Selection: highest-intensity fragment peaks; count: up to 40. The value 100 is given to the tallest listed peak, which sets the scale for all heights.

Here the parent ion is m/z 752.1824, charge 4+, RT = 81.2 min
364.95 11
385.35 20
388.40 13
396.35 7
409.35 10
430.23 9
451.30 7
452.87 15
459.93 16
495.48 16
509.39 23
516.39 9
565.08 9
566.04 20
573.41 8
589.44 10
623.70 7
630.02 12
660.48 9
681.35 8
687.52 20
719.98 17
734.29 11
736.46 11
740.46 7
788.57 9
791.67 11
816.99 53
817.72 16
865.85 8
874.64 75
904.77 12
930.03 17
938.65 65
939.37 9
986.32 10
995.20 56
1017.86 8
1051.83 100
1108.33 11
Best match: AGVK[TMTpro]MILIQDGSQNTNVDK[TMTpro]PLR, probability 0.99
PTMs: a TMTpro tag on K4 and a TMTpro tag on K19; Molecular formula: C118[13C]14H227N33[15N]4O39S; Share of listed intensity explained: 73%; Protein match: Far upstream element-binding protein 2 (KHSRP, Q92945); Organism: Homo sapiens
Assigned peaks:
364.95 11 n/a
385.35 20 y3
388.40 13 n/a
396.35 7 b5^2
409.35 10 n/a
430.23 9 n/a
451.30 7 n/a
452.87 15 b6^2
459.93 16 n/a
495.48 16 n/a
509.39 23 b7^2
516.39 9 n/a
565.08 9 n/a
566.04 20 b8^2
573.41 8 n/a
589.44 10 n/a
623.70 7 n/a
630.02 12 b9^2
660.48 9 b4
681.35 8 y9^2
687.52 20 b10^2
719.98 17 n/a
734.29 11 n/a
736.46 11 n/a
740.46 7 n/a
788.57 9 y11^2
791.67 11 b5
816.99 53 y12^2
817.72 16 y4
865.85 8 n/a
874.64 75 y13^2
904.77 12 b6
930.03 17 n/a
938.65 65 y14^2
939.37 9 n/a
986.32 10 y15-H2O^2
995.20 56 y15^2
1017.86 8 b7
1051.83 100 y16^2
1108.33 11 y17^2

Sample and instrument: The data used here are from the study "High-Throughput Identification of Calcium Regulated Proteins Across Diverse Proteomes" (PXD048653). The sample was sourced from Homo sapiens. enzyme=trypsin. The mass spectrometer used was Orbitrap Eclipse, with CID as the fragmentation method. Fragment masses are of low resolution, good to about 0.5 m/z.